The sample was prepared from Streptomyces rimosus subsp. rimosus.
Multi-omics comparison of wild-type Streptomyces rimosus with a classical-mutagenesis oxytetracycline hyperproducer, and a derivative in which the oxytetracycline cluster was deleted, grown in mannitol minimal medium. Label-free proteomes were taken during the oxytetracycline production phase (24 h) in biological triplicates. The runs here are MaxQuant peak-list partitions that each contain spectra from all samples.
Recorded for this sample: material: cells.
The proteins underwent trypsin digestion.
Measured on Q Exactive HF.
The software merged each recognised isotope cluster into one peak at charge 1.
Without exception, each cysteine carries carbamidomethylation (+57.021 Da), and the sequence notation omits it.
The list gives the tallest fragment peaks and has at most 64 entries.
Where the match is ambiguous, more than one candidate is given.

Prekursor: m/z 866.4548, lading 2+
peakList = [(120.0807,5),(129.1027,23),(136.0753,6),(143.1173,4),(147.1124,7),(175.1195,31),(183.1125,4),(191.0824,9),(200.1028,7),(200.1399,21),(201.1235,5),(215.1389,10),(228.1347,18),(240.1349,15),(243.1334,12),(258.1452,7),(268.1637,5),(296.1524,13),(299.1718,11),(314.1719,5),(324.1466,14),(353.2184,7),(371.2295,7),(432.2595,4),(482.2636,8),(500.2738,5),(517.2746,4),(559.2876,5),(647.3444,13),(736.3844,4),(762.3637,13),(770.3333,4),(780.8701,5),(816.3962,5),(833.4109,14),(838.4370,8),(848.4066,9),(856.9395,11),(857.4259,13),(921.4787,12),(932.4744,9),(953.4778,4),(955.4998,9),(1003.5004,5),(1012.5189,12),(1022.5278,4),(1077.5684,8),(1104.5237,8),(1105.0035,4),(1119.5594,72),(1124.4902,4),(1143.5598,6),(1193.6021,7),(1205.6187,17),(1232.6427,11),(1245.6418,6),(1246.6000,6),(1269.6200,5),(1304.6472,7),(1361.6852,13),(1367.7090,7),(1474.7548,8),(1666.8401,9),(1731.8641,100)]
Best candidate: EKIELPAIYYAHER
Assignment confidence: probable, 90%
Calculated monoisotopic mass: 1730.8992 Da; Explained intensity: 25%; Backbone bonds with an ion: 5 of 13; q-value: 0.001; From protein: Sulfate adenylyltransferase subunit 2 (cysD, A0ABY3YWZ3); Location: 213-226; Taxon: Streptomyces rimosus; Observed mass: 1730.895 Da; Order taken from the database: E1-K2, P6-E13
Matched peaks:
175.1195 y1
1119.5594 y9
1232.6427 y10
1361.6852 y11
258.1452 b2
371.2295 b3
500.2738 b4
240.1349 b2-H2O
353.2184 b3-H2O
482.2636 b4-H2O
136.0753 immonium Y